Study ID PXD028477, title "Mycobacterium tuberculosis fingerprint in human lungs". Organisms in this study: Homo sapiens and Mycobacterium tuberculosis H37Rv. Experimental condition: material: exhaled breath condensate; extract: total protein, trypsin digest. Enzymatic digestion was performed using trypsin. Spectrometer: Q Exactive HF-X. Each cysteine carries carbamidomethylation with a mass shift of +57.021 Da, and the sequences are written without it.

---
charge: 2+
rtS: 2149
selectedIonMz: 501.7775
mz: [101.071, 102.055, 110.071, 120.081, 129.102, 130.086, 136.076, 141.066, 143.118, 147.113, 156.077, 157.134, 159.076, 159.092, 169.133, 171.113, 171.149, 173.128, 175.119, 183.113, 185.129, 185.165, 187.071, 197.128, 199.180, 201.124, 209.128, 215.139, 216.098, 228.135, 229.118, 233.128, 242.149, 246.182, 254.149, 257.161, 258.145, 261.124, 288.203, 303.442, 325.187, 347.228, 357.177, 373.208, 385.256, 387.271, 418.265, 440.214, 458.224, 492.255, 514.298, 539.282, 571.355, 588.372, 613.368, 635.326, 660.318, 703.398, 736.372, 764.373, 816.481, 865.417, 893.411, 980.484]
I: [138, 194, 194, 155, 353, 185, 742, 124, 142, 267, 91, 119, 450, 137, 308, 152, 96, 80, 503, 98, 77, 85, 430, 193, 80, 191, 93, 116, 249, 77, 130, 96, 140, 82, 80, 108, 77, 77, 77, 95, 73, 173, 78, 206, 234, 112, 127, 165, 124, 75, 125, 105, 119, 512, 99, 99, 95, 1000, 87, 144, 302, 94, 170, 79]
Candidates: {"DAIDGLATVK": "near certain, 99%"}
Modifications: none
Formula: C43H75N11O16
Mass error: +1.1 ppm
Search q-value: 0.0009
Source protein: Putative diacylated glycolipid transporter LprF (lprF, P9WK47)
Residues: 178-187
Taxon: Mycobacterium tuberculosis
Observed mass: 1001.540 Da
Matched peaks: y1-H2O (129.10) | y1-NH3 (130.09) | y1 (147.11) | a2 (159.08) | b2 (187.07) | internal GLA (242.15) | y2 (246.18) | y3 (347.23) | internal AIDG (357.18) | y4 (418.27) | y6 (588.37) | y7 (703.40) | y8 (816.48)